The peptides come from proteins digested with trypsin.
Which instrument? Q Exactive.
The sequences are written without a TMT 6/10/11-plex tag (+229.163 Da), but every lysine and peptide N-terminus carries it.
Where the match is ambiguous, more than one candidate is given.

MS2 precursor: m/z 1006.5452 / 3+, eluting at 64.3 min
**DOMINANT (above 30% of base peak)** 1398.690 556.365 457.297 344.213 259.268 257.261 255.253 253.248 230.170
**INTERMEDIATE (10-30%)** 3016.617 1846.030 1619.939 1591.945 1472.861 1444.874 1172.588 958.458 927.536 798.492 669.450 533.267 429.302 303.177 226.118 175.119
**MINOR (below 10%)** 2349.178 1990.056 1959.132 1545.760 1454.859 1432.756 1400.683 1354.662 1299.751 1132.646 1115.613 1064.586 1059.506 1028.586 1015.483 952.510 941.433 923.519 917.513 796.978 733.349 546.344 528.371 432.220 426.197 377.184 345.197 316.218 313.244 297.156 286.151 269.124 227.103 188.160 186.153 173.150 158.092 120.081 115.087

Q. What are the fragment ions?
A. 175.119 = y1+, 303.177 = y2+, 432.220 = y3+, 533.267 = y4+, 733.349 = y6+, 958.458 = y8+, 1059.506 = y9+, 1172.588 = y10+, 1398.690 = y12+, 1545.760 = y13+, 1990.056 = y15+, 2349.178 = y18+, 344.213 = b1+, 457.297 = b2+, 556.365 = b3+, 669.450 = b4+, 798.492 = b5+, 927.536 = b6+, 1028.586 = b7+, 1115.613 = b8+, 1472.861 = b9+, 1619.939 = b10+, 1846.030 = b12+, 923.519 = b12++, 1959.132 = b13+, 158.092 = y1-NH3+, 286.151 = y2-NH3+, 941.433 = y8-NH3+, 1454.859 = b9-H2O+, 316.218 = a1+, 429.302 = a2+, 528.371 = a3+, 1444.874 = a9+, 1591.945 = a10+, 226.118 = int. PQ, 227.103 = int. PE, 297.156 = int. PQA, 426.197 = int. PQAE, 546.344 = int. TSK, 120.081 = immonium F, 230.170 = tag ion

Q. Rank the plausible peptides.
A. NIVIEETSKFPELTPQAETEQR
Probability: 99%

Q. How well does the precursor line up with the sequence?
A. Theory gives m/z 1006.5447; the error is then +0.5 ppm.